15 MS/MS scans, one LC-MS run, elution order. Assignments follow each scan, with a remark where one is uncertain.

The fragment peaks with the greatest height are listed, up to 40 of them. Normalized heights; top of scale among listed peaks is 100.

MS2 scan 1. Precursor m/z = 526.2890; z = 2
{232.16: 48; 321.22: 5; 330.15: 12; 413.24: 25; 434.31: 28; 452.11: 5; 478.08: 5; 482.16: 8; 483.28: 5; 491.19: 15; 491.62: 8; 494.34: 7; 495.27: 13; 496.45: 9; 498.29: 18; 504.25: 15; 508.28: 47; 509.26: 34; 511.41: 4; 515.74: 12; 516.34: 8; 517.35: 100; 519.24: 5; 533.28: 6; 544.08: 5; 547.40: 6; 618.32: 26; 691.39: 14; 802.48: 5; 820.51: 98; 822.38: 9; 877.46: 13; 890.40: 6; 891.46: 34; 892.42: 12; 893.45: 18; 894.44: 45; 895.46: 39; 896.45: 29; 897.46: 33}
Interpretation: (tmtpro)-EVGTEGR
Posterior probability: 0.70
Ions assigned: y2 232.16 | b1 434.31 | b2-NH3 516.34 | parent-H2O++ 517.35 | y5 519.24 | b2 533.28 | y6 618.32 | b4 691.39 | b5-H2O 802.48 | b5 820.51 | b6 877.46

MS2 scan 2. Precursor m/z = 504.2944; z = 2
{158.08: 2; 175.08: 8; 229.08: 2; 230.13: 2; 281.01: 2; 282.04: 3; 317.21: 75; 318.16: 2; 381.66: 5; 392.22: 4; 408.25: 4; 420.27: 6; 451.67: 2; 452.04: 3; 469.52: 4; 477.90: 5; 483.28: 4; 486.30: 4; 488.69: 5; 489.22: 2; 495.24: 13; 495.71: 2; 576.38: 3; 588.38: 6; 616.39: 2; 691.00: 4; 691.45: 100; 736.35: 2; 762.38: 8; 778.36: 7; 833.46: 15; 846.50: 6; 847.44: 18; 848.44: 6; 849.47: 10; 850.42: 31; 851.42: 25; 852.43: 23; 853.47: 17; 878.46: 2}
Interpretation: (tmtpro)-SLADAAR
Posterior probability: 0.80
Ions assigned: y1-NH3 158.08 | y1 175.08 | y2-NH3 229.08 | y3 317.21 | b1 392.22 | y5-NH3 486.30 | parent-H2O++ 495.24 | b3 576.38 | b4 691.45 | b5 762.38 | b6 833.46

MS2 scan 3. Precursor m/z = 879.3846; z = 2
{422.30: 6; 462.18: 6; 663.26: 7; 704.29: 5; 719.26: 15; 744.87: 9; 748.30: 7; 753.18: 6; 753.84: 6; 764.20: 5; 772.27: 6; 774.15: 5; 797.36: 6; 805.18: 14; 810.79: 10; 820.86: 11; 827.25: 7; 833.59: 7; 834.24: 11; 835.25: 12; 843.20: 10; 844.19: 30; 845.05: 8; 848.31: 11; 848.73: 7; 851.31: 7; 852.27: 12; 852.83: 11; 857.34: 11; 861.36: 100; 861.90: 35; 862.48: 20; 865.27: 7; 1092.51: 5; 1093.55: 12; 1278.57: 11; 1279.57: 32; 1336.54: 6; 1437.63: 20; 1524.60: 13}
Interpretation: no confident match

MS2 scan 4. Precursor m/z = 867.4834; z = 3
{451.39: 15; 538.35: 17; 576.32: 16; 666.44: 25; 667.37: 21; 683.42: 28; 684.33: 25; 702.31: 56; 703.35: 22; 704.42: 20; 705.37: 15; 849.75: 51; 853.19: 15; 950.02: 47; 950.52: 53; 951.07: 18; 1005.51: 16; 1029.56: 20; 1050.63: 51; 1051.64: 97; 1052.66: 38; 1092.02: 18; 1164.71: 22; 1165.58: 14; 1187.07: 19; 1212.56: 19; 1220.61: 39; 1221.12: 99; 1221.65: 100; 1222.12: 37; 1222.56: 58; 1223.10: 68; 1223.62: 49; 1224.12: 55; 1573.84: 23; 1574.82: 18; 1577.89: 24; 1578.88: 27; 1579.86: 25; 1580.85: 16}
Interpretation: unidentified

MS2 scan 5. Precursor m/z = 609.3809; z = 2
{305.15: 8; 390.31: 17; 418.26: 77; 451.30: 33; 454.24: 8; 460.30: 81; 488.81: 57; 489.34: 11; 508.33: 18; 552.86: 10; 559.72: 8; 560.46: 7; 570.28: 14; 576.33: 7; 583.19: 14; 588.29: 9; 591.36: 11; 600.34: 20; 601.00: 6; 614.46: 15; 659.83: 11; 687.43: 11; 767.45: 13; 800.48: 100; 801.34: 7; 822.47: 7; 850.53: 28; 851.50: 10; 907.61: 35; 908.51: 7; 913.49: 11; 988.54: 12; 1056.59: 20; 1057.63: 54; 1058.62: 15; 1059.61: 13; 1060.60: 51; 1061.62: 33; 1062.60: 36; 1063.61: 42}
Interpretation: none found

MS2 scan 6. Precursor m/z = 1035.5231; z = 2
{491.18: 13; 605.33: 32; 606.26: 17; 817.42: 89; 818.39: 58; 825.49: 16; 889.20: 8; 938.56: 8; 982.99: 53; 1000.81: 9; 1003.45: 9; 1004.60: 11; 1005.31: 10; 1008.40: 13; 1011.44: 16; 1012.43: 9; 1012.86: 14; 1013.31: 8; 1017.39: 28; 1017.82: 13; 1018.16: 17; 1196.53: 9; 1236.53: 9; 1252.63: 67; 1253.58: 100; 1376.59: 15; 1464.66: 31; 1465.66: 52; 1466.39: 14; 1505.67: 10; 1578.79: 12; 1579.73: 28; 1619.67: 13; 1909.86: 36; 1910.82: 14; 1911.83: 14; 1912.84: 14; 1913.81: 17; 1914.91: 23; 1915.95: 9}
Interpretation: no peptide assigned

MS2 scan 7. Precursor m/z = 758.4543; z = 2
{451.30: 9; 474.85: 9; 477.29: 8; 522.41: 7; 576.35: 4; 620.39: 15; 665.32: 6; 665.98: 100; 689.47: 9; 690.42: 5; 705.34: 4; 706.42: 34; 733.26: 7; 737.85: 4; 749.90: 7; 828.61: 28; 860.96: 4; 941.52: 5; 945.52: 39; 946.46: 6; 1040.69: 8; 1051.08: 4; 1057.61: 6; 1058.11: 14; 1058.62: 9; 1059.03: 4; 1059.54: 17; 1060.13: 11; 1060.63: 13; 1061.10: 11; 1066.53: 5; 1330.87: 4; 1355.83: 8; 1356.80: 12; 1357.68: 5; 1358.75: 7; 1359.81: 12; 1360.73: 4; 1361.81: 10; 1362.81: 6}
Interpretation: (tmtpro)-GDVLASFAK(tmtpro)
Posterior probability: 0.70
Ions assigned: y1 451.30 | b2 477.29 | y2 522.41 | b3 576.35 | b4 689.47 | b4 iso1 690.42

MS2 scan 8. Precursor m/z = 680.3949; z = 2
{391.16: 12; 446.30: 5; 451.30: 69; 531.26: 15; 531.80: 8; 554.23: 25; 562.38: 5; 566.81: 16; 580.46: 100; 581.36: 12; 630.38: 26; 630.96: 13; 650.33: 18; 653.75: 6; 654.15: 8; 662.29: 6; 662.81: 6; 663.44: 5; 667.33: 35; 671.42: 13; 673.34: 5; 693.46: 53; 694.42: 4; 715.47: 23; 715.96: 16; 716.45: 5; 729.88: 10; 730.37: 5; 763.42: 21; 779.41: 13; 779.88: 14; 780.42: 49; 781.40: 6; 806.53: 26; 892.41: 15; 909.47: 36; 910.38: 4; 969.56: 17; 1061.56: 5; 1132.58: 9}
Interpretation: (tmtpro)-SVAMSEK(tmtpro)
Posterior probability: 0.40
Ions assigned: y1 451.30 | y2 580.46 | y2 iso1 581.36 | y3-NH3 650.33 | y3 667.33 | parent-H2O++ 671.42 | b4 693.46 | b4 iso1 694.42 | b5 780.42 | b6 909.47 | b6 iso1 910.38

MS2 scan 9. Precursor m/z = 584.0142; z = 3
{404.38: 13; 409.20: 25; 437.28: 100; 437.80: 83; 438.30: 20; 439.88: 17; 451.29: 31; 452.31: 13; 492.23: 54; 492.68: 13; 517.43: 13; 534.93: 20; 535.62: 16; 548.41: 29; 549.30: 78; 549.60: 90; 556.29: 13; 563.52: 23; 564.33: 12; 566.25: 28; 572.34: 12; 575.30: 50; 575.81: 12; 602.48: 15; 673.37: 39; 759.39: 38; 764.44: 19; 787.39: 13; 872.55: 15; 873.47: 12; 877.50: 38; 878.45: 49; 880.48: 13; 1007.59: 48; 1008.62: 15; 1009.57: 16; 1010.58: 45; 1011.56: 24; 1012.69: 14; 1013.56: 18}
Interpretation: no peptide assigned

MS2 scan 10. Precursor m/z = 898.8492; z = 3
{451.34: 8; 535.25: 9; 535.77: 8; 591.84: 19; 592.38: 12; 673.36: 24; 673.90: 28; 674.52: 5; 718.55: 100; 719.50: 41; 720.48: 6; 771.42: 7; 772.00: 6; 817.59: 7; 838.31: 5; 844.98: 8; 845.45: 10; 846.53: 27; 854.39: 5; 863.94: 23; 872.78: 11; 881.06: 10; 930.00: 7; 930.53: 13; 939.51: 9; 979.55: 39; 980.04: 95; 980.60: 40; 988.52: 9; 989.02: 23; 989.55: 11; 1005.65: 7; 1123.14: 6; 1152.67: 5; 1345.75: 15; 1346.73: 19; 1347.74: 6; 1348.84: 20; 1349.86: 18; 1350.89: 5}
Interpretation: no reliable match

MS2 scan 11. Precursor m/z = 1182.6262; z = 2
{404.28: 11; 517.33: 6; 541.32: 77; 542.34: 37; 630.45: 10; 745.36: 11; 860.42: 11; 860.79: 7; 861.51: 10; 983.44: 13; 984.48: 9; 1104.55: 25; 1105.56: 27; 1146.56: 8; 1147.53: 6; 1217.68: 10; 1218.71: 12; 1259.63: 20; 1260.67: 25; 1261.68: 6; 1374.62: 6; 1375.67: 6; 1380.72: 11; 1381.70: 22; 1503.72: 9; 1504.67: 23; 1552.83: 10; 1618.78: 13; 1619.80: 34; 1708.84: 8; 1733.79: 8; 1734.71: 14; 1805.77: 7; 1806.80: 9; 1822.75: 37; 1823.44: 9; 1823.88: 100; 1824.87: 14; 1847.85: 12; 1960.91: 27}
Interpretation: no confident match

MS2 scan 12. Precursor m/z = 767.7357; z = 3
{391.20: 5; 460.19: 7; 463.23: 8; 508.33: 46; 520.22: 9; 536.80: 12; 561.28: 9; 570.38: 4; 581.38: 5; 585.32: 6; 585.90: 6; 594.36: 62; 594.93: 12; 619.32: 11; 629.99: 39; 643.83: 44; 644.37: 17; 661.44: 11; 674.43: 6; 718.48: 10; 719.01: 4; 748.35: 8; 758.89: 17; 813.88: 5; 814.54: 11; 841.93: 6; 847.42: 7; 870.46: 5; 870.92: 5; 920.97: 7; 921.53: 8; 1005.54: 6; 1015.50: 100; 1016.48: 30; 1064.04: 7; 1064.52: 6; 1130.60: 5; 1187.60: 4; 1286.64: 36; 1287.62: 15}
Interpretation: not identified

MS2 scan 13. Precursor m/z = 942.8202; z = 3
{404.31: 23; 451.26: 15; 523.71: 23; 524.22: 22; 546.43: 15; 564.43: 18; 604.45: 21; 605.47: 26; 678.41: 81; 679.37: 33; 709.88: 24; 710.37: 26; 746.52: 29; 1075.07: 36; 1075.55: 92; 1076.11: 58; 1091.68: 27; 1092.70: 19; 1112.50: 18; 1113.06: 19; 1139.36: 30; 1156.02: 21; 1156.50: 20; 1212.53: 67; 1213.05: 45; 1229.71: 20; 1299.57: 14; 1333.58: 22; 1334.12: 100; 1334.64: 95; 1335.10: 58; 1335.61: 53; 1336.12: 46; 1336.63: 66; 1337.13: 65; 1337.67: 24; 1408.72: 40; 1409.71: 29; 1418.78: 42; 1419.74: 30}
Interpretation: (tmtpro)-VISPQNLMAPYFDRPDQMPFR
Posterior probability: 0.70
Ions assigned: b1 404.31 | y12+++ or y8++ 523.71 | b3 604.45 | y5 or b10++ 678.41 | b16++ 1075.55 | y18++ 1112.50 | b17++ 1139.36 | y19++ 1156.02 | y20++ 1212.53

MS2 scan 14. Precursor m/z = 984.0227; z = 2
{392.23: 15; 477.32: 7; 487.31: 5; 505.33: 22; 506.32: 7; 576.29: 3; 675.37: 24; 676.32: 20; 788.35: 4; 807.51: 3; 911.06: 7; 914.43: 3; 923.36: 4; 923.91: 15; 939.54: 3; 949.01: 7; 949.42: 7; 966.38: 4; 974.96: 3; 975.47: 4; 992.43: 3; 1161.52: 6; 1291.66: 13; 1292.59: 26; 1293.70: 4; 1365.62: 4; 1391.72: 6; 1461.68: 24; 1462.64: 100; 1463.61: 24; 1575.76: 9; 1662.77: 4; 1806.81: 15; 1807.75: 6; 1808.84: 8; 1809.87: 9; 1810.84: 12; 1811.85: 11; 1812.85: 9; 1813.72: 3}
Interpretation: none found

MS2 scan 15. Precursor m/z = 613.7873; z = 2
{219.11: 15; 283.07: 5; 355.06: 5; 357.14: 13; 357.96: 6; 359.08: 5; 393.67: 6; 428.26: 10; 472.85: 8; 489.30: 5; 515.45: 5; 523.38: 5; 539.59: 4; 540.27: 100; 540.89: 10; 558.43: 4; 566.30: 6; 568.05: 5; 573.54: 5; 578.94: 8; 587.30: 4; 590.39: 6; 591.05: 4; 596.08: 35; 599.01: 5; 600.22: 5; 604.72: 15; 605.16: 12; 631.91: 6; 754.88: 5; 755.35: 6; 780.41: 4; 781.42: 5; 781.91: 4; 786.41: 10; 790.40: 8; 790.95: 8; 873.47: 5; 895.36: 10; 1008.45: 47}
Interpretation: no reliable match

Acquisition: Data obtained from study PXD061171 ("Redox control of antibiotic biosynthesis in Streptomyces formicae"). Species sampled: Streptomyces formicae. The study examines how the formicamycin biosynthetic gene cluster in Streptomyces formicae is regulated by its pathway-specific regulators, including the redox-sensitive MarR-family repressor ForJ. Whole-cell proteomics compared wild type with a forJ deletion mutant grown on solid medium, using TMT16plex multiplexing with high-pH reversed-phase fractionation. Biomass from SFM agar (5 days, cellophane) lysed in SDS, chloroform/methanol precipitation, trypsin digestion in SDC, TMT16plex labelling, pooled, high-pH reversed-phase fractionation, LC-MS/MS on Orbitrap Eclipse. The sample: material: whole-cell biomass; medium: SFM agar; time: 5 days growth. Enzyme: trypsin. The measurements used Orbitrap Eclipse as the mass spectrometer and CID for fragmentation. Expect fragment mass errors of up to 0.5 m/z.